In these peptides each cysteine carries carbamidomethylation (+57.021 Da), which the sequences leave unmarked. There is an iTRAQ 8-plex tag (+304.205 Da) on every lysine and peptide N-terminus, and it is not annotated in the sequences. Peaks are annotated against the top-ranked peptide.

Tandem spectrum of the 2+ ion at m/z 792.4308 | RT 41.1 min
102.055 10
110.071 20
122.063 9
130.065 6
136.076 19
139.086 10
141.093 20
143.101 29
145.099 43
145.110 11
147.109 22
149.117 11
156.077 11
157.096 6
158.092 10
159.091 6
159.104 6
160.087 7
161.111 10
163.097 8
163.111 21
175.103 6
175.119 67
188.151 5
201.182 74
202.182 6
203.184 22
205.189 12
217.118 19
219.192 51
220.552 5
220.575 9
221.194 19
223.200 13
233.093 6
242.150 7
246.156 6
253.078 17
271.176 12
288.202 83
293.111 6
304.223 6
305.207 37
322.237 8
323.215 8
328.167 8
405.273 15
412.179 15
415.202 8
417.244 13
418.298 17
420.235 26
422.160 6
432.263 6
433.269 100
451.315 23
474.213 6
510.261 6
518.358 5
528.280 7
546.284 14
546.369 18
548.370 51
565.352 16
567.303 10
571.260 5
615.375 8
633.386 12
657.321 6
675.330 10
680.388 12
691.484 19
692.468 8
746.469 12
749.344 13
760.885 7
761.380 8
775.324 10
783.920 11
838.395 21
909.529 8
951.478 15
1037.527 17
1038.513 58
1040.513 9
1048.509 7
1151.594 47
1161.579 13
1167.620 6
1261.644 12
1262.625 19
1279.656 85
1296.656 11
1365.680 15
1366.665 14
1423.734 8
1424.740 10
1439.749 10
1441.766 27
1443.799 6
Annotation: {"175.12": "y1+ +R", "288.20": "y2+ +I", "417.24": "y3+ +E", "546.28": "y4+ +E", "675.33": "y5+ +E", "838.40": "y6+ +Y", "951.48": "y7+ +L", "1038.51": "y8+ +S", "1151.59": "y9+ +I", "433.27": "b1+ +Q", "633.39": "b3+ +IS", "746.47": "b4+ +L", "909.53": "b5+ +Y", "1167.62": "b7+ +EE", "1296.66": "b8+ +E", "158.09": "y1-NH3+", "271.18": "y2-NH3+", "528.28": "y4-H2O+", "657.32": "y5-H2O+", "567.30": "y9-H2O++", "615.38": "b3-H2O+", "405.27": "a1+", "518.36": "a2+", "783.92": "parent-NH3++", "102.06": "imm(E)", "136.08": "imm(Y)"}
Best candidate: QISLYEEEIR
Reliability: 0.99
Other candidates: -
Elemental formula: C63[13C]7H114N17[15N]O23
Monoisotopic mass: 1582.8509 Da
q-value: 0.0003
Precursor neutral mass: 1582.847 Da
Residues the ladder does not order: none

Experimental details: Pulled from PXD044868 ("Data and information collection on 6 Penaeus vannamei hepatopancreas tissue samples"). Source organism: Penaeus vannamei. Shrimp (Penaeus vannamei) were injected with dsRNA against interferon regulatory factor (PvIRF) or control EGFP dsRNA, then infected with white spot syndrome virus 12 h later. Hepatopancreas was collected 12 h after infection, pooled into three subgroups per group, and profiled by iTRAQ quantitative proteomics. The sample: material: hepatopancreas; treatment: white spot syndrome virus infection; time: 12 h post infection. Proteolytic enzyme: trypsin. Which instrument? Q Exactive HF.